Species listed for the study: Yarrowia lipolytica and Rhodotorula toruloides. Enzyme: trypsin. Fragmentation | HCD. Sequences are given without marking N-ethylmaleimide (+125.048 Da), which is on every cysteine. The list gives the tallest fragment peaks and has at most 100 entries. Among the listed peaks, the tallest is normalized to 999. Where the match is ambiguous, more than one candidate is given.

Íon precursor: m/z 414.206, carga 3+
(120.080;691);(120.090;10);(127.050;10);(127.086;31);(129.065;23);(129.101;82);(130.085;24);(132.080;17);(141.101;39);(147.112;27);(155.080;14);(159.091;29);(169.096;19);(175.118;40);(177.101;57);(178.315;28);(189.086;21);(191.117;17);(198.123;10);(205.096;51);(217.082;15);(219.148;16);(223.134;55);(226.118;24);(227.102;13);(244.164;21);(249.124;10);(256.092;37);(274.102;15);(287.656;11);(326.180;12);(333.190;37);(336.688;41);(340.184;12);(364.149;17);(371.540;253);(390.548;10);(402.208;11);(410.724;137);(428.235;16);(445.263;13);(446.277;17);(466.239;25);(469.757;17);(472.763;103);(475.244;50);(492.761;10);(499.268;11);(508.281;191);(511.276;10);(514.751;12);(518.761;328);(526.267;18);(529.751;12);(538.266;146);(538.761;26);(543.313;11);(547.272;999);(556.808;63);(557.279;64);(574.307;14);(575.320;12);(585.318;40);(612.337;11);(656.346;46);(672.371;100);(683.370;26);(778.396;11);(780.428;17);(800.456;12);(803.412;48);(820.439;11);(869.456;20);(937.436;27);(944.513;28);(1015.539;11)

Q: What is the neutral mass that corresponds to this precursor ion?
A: Neutral mass = 3 × (m/z − 1.00728) = 1239.596 Da.

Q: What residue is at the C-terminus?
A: Arginine (R).

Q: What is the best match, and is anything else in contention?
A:
1. FGSEFVENRR (very high, 99%)

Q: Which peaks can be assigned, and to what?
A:
* 547.272 = y9 2+
* 120.080 = imm. F
* 518.761 = y8 2+
* 538.266 = y9-H2O 2+
* 410.724 = y6 2+
* 557.279 = y4-NH3
* 177.101 = a2
* 223.134 = y3 2+
* 205.096 = b2
* 475.244 = y7 2+
* 803.412 = y6-NH3
* 656.346 = y5-NH3
* 175.118 = y1
* 256.092 = GSE-H2O internal
* 538.761 = y9-NH3 2+
* 466.239 = y7-H2O 2+
* 189.086 = SE-CO internal
* 364.149 = SEF internal
* 428.235 = y3-NH3
* 274.102 = GSE internal
* 217.082 = SE internal
* 574.307 = y4
* 445.263 = y3
* 820.439 = y6
* 287.656 = y4 2+
* 402.208 = y6-NH3 2+
Probably mixed in: AGPAGSKPEIWK/3 at m/z 414.23, with b2 129.065, y1 147.112, b3 226.118, y2 333.190, y3 446.277, y4 575.320, y5 672.371, y8 944.513